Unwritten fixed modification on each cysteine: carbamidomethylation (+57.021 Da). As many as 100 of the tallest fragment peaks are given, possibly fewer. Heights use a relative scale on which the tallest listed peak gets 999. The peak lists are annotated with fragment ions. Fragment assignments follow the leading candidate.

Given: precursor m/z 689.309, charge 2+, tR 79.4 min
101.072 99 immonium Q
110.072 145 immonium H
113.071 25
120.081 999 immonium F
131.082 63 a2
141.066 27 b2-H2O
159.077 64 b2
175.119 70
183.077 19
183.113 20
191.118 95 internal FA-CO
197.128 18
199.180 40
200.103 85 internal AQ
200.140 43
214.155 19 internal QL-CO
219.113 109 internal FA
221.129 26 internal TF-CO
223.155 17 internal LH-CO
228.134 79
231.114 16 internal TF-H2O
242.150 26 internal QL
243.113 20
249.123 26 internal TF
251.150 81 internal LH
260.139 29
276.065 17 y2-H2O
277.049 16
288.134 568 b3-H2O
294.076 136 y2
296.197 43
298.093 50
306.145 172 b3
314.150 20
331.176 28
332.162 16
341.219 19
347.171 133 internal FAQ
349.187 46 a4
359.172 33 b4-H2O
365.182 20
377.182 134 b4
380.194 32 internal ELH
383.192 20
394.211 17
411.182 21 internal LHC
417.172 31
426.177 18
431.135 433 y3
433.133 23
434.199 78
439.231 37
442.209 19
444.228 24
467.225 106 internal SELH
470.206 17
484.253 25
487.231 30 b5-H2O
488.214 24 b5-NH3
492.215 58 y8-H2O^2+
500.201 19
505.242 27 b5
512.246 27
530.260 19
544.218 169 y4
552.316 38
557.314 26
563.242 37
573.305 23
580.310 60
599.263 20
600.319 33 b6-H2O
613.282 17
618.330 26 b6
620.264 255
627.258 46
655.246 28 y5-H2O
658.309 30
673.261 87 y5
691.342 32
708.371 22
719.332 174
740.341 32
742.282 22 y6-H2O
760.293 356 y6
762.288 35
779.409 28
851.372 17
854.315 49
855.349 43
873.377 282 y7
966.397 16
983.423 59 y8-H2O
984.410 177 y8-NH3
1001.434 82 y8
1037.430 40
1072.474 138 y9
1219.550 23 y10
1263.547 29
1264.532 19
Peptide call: GTFAQLSELHCD
How sure: firm
PTMs: only the fixed ones
Calculated monoisotopic mass: 1376.6031 Da
Intensity explained: 72%
Bonds covered: 9 of 11
Measured neutral mass: 1376.603 Da
Order not fixed by the main ion series: G1-T2, C11-D12

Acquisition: The sample is from Homo sapiens. Conditions of this sample: material: cord blood-derived erythroid cells; fraction: SCX fraction 3; method: Q Exactive, label-free. How were the ions fragmented? By HCD.